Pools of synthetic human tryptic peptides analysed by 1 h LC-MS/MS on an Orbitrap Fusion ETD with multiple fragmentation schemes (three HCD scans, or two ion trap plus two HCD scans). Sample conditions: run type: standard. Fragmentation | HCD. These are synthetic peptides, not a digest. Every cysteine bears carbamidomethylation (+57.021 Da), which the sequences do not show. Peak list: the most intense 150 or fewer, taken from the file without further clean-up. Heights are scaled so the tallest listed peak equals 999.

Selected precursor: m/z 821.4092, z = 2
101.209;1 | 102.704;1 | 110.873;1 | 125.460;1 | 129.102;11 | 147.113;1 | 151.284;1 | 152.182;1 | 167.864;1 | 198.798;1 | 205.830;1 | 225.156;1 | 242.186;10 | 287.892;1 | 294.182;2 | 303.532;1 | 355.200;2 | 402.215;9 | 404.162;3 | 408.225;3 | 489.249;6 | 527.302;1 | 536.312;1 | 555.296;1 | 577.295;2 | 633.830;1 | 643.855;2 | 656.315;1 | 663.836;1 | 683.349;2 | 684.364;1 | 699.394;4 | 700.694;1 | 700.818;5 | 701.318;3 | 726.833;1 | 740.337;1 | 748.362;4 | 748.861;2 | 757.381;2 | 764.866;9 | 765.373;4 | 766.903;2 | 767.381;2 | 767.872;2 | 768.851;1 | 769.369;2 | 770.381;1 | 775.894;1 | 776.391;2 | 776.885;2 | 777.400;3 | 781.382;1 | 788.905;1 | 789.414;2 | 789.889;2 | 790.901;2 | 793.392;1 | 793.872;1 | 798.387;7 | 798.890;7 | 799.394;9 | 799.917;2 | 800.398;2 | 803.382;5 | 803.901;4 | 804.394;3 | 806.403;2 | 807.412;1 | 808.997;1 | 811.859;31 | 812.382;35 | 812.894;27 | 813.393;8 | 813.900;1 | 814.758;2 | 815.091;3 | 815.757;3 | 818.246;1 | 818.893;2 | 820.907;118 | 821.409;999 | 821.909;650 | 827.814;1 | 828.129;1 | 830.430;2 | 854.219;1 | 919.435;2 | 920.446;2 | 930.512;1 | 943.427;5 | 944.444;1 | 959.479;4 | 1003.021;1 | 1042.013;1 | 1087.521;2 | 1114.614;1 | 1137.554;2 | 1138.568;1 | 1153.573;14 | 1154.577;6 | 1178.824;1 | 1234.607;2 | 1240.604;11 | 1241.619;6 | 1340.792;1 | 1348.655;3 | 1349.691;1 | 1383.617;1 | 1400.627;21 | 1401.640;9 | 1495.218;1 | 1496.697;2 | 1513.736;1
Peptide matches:
1. LKCSPIMEQFNFK (prob. 0.99)
PTMs: only the fixed ones
Mass error: -1.0 ppm
Bonds covered: 11 of 12
Peak annotations:
147.113,y1
294.182,y2
408.225,y3
555.296,y4
683.349,y5
812.382,y6
943.427,y7
1153.573,y9
577.295,y9^2+
1240.604,y10
1400.627,y11
700.818,y11^2+
764.866,y12^2+
242.186,b2
402.215,b3
489.249,b4
699.394,b6
830.430,b7
959.479,b8
1087.521,b9
1234.607,b10
1348.655,b11
748.362,b12^2+
129.102,y1-H2O
1383.617,y11-NH3
225.156,b2-NH3
812.894,precursor-NH3^2+
821.409,precursor^2+
701.318,y11^2+ 13C
748.861,b12^2+ 13C
765.373,y12^2+ 13C
813.393,precursor-NH3^2+ 13C
813.900,precursor-NH3^2+ 13C2
821.909,precursor^2+ 13C
1154.577,y9 13C
1401.640,y11 13C